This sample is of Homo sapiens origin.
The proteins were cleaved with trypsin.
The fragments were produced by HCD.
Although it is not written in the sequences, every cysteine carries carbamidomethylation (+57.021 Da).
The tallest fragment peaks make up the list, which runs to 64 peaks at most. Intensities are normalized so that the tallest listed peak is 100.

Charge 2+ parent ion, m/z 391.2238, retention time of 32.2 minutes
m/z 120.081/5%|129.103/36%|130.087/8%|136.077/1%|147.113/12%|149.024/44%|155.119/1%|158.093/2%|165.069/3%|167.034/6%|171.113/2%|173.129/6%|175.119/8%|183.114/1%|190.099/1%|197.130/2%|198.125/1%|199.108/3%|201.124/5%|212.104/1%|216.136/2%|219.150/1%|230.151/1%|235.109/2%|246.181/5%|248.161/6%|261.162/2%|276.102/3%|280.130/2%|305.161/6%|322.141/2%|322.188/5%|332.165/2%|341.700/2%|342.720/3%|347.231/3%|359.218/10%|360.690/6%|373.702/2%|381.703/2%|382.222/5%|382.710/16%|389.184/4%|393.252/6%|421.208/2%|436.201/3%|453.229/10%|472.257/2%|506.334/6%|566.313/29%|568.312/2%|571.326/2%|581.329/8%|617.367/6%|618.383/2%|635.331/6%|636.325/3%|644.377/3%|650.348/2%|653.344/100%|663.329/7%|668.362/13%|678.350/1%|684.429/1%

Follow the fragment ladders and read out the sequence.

The precursor at m/z 391.2238, charge 2+, has a neutral mass of 780.433 Da.

y fragments, read from the C-terminus, starting with one water and one proton (19.018):
y1 175.119: +156.101 = R
y2 322.188: +147.069 = F
y3 453.229: +131.041 = M
y4 566.313: +113.084 = L/I
y5 653.344: +87.031 = S
Subtracting the last y ion from MH+: 128.10 = K

The peptide that matches is KSLMFR, with a calculated mass of 780.432 Da. These steps cannot tell L from I.

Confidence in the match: 0.99
Interpreted peaks: {"imm. F": 120.081, "y1-NH3": 158.093, "int(SL-CO)": 173.129, "y1": 175.119, "int(SL-H2O)": 183.114, "b2-H2O": 198.125, "b2-NH3": 199.108, "int(SL)": 201.124, "b2": 216.136, "y2-NH3": 305.161, "y2": 322.188, "int(SLM)": 332.165, "prec-H2O++": 382.222, "prec-NH3++": 382.710, "y3-NH3": 436.201, "y3": 453.229, "y4": 566.313, "y5-H2O": 635.331, "y5": 653.344}